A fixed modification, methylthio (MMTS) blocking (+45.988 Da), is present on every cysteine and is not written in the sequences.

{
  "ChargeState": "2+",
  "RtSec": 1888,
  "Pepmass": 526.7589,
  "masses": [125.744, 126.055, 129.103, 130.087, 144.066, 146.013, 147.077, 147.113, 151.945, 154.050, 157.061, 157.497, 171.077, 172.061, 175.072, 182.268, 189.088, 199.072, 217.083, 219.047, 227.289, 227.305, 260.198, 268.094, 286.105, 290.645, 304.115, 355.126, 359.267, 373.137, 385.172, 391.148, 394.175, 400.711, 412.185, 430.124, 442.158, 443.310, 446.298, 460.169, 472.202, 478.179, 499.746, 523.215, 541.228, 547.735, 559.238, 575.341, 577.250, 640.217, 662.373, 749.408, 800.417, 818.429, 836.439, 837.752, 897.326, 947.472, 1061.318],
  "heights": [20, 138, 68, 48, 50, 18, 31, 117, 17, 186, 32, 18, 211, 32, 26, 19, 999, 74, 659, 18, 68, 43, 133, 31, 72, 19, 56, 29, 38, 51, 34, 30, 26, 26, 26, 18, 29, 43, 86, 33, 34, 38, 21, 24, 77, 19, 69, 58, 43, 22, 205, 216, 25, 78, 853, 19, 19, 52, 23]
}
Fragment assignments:
129.10 → y1-H2O
130.09 → y1-NH3
147.08 → int. SS-CO
147.11 → y1
157.06 → int. SS-H2O
175.07 → int. SS
189.09 → a2
199.07 → b2-H2O
217.08 → b2
260.20 → y2
286.11 → b3-H2O
304.12 → b3
359.27 → y3
373.14 → b4-H2O
391.15 → b4
446.30 → y4
460.17 → b5-H2O
478.18 → b5
575.34 → y5
662.37 → y6
749.41 → y7
818.43 → y8-H2O
836.44 → y8
947.47 → y9-H2O
Peptide: SESSSESVLK (confidence 99%)
Modified residues: none | Calculated monoisotopic mass: 1051.5033 Da | Precursor error: -0.1 ppm | Observed mass: 1051.503 Da

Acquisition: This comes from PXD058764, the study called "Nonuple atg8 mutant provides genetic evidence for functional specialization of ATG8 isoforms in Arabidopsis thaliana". The sample was taken from Arabidopsis thaliana. Sample conditions: strain: Col-0; material: seedlings, 7-day-old; extract: streptavidin pull-down of biotinylated proteins, on-bead trypsin digest. Digestion enzyme: trypsin. Acquisition details: instrument Orbitrap Exploris 480, fragmentation HCD.